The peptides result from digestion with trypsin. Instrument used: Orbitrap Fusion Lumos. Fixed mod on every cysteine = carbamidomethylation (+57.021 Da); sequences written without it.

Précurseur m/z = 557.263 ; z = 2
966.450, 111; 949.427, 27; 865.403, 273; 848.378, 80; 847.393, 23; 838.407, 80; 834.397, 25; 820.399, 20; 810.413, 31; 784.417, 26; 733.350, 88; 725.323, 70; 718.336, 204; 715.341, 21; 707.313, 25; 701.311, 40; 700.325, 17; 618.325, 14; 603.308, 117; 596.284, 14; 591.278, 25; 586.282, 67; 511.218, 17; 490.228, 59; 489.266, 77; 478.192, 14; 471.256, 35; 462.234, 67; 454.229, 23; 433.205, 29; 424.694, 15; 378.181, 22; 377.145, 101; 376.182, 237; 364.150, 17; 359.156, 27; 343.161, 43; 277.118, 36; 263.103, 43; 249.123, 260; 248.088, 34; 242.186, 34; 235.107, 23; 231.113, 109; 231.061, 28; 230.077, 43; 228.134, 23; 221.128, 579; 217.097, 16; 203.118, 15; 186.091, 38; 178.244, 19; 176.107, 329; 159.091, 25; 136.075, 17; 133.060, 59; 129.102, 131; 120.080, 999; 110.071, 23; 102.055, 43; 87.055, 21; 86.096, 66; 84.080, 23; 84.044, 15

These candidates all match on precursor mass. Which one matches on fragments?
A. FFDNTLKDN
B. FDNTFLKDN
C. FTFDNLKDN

Answer: C (FTFDNLKDN). Matched b and y ions per candidate: 5 for A, 8 for B and 11 for C.

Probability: 99%
Peak annotations:
  120.080 F immonium
  221.128 a2
  865.403 y7
  249.123 b2
  376.182 y3
  718.336 y6
  603.308 y5
  966.450 y8
  231.113 b2-H2O
  377.145 internal FDN
  848.378 y7-NH3
  489.266 y4
  586.282 y5-NH3
  86.096 L/I immonium
  490.228 internal FDNL
  133.060 y1
  263.103 internal FD
  343.161 internal DNL
  230.077 y2-H2O
  701.311 y6-NH3
  471.256 y4-H2O
  242.186 internal LK
  248.088 y2
  433.205 y7++
  231.061 y2-NH3
  949.427 y8-NH3
  359.156 y3-NH3
  84.080 K-NH3 immonium
  228.134 internal NL
  847.393 y7-H2O
  235.107 internal FD-CO
  378.181 b3-H2O
  87.055 N immonium
  700.325 y6-H2O
  511.218 b4
  364.150 internal TFD
  424.694 y7-NH3++
  478.192 internal TFDN